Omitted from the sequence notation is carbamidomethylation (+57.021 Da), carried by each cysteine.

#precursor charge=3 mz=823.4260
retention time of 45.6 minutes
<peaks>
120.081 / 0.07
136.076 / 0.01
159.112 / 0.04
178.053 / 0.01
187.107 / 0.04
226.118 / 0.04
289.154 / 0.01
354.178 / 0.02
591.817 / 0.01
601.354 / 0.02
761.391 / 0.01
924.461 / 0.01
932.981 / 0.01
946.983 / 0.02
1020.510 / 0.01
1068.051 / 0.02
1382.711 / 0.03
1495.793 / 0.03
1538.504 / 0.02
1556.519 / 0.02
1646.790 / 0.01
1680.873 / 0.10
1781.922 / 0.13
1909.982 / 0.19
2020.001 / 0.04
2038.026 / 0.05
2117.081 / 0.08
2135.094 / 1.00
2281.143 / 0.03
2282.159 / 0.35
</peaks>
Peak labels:
- 120.081: imm F
- 159.112: a(2)
- 187.107: b(2)
- 226.118: internal PQ
- 354.178: internal PQQ
- 591.817: y(11)^2
- 601.354: y(6)
- 761.391: y(21)^3
- 924.461: y(9)-17
- 946.983: y(18)-17^2
- 1068.051: y(20)^2
- 1382.711: y(13)
- 1495.793: y(14)
- 1680.873: y(16)
- 1781.922: y(17)
- 1909.982: y(18)
- 2038.026: y(19)
- 2117.081: y(20)-18
- 2135.094: y(20)
- 2282.159: y(21)
Top hit: SVFPQQTGQLAELQPQDRAGARA, probability 90%
Mods: none
Theoretical neutral mass: 2467.2568 Da
Backbone bonds with an ion: 10 of 22
Protein match: Hepcidin (HAMP, P81172)
Location: 25-47
Measured neutral mass: 2467.256 Da
Stretches of unproven order: S1-V2, G8-Q9, A11-E12, L13-D17, R18-A23

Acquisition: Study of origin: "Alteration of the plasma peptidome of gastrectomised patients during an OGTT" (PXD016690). The sample was taken from Homo sapiens. Sample conditions: material: blood plasma; extract: acetonitrile precipitation and HLB solid-phase extraction (peptides). Sample preparation did not include digestion with a protease. The experiment used Q Exactive as its mass spectrometer.